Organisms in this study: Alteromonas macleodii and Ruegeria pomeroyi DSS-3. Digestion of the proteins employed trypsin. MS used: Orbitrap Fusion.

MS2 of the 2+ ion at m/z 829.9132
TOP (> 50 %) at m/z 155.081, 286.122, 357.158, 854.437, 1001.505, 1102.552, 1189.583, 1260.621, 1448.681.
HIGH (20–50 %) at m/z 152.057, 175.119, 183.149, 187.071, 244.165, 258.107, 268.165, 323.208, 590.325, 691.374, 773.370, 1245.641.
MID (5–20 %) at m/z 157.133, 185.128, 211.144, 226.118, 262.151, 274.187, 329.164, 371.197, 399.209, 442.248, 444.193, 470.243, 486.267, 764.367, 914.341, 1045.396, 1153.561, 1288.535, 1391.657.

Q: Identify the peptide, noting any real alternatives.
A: LPGMASTFYTTQVSR 99%

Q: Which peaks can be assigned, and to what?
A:
internal-PG 155.081
y1 175.119
a2 183.149
b2 211.144
y2 262.151
b3 268.165
internal-PGM 286.122
internal-PGMA 357.158
b4 399.209
a5 442.248
internal-PGMAS 444.193
b5 470.243
y5 590.325
y6 691.374
y14-H2O++ 764.367
y14++ 773.370
y7 854.437
y8 1001.505
y9 1102.552
y10 1189.583
y11 1260.621
y12 1391.657
y13 1448.681